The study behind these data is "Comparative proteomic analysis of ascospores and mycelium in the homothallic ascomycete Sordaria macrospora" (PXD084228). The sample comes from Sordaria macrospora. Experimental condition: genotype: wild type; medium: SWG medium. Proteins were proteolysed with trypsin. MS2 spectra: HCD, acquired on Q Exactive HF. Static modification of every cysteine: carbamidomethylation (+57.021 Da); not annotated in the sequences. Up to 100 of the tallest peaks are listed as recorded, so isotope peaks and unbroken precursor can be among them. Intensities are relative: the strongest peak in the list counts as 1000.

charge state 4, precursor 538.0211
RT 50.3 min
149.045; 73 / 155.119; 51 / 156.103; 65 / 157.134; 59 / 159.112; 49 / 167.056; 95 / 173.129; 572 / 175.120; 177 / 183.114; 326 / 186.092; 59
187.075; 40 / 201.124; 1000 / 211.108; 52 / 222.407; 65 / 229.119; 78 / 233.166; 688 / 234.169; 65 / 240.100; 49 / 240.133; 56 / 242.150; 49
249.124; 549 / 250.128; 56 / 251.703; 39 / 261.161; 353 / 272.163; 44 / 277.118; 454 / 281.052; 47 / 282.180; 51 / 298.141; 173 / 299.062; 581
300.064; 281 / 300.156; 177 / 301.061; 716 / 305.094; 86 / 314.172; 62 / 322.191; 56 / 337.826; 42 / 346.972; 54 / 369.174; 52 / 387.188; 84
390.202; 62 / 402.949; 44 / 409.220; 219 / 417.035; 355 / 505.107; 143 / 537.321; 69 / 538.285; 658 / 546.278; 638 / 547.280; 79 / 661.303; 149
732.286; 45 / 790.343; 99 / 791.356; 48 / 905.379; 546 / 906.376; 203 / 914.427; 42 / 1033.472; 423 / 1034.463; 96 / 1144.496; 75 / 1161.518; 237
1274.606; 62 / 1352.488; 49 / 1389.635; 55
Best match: IFEVSLADLQKDEDHSFR
How sure: confident
Mods: none
Calculated mass: 2148.0487 Da
Precursor error: +3.0 ppm
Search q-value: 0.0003
Protein match: Small ribosomal subunit protein eS1 (RPS1, A0A8S8ZXF1)
Observed mass: 2148.055 Da
Order not shown by the fragments: I1-F2, V4-A7
Fragment matches:
175.12: y(1)
233.17: a(2)
234.17: a(2) 13C
261.16: b(2)
272.16: int SLA
300.16: int LAD
322.19: y(2)
387.19: int SLAD
390.20: b(3)
409.22: y(3)
546.28: y(4)
547.28: y(4) 13C
661.30: y(5)
790.34: y(6)
905.38: y(7)
906.38: y(7) 13C
914.43: b(16)++
1033.47: y(8)
1144.50: y(9)-NH3
1161.52: y(9)
1274.61: y(10)
1389.64: y(11)